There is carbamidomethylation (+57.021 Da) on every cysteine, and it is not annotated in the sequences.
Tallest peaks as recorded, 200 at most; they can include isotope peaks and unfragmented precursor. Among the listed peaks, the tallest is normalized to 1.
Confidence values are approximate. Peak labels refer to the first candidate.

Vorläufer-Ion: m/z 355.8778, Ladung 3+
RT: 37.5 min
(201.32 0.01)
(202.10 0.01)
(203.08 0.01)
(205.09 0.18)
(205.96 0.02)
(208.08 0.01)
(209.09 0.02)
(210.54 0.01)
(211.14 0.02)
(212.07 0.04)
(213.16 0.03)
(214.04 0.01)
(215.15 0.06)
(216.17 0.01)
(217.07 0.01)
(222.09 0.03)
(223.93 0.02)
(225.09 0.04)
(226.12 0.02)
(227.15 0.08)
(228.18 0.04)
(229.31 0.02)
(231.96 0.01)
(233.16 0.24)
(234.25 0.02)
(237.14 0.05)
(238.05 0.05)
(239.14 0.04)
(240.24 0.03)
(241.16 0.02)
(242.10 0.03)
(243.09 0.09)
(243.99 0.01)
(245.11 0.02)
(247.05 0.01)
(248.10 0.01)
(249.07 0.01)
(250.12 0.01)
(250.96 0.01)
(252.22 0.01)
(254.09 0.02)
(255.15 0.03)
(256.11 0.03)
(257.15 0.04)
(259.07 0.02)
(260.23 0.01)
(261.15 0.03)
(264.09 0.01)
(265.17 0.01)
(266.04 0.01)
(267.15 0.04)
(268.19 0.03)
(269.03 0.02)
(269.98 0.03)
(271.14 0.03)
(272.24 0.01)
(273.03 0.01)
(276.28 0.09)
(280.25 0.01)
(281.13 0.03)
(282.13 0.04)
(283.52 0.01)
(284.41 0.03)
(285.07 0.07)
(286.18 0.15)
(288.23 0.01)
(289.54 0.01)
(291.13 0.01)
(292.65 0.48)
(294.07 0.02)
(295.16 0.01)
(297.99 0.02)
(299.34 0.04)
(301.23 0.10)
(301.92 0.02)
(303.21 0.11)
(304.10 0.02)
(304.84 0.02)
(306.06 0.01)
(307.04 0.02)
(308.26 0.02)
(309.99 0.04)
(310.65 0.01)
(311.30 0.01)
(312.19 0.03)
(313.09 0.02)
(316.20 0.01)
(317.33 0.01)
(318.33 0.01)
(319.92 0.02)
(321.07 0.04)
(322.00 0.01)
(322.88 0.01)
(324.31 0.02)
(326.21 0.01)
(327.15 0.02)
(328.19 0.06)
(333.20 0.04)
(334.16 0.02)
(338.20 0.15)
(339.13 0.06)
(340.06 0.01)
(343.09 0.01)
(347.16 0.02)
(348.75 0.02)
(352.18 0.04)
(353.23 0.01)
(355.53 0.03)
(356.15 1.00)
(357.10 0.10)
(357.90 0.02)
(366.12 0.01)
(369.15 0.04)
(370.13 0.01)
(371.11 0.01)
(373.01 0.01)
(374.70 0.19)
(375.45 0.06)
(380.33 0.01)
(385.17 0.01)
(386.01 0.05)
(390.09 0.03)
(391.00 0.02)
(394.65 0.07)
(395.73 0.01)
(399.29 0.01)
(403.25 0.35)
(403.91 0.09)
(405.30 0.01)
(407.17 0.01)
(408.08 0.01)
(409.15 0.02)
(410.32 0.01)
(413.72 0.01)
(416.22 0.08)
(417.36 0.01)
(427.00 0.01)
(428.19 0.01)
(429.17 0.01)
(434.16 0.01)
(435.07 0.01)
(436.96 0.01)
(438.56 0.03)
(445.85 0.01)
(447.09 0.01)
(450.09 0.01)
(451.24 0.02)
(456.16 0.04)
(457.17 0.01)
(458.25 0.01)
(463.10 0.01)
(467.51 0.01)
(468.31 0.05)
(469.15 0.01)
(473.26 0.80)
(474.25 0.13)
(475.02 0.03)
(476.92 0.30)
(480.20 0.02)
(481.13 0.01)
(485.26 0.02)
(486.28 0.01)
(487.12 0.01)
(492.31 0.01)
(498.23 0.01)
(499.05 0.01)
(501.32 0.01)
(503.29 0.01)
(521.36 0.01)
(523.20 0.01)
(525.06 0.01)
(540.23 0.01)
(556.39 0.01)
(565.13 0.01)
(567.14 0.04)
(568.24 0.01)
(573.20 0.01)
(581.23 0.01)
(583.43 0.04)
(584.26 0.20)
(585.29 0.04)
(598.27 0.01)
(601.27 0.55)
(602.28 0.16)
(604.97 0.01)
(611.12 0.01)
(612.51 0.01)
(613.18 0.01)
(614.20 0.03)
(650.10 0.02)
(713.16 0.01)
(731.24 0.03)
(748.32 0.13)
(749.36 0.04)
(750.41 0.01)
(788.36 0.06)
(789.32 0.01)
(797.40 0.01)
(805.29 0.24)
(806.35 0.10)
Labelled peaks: 303.21 y2 +KR; 416.22 y3 +L; 473.26 y4 +G; 601.27 y5 +Q; 301.23 y5^2+; 748.32 y6 +F; 374.70 y6^2+; 805.29 y7 +G; 403.25 y7^2+; 476.92 y8^2+ +F; 261.15 b2 +IF; 285.07 y2-18; 286.18 y2-17; 584.26 y5-17; 243.09 b2-18; 233.16 b4^2+ or a2; 417.36 y3 isotope; 474.25 y4 isotope; 585.29 y5-17 isotope; 602.28 y5 isotope; 749.36 y6 isotope; 806.35 y7 isotope
Sequence: IFGFQGLKR
Assignment confidence: secure, 99%
Mods: none
Mass error: -1.4 ppm
Protein: Large ribosomal subunit assembly factor BipA (bipA, O07631)
Position in protein: 256-264

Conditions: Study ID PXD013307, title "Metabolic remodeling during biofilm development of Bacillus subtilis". Sample organism: Bacillus subtilis subsp. subtilis NCIB 3610 = ATCC 6051 = DSM 10. The sample: strain: NCIB 3610; material: pellicle biofilm cells; time: 28 h. For digestion, trypsin was used. Peptide fragmentation: HCD. Fragment tolerance: 0.5 m/z.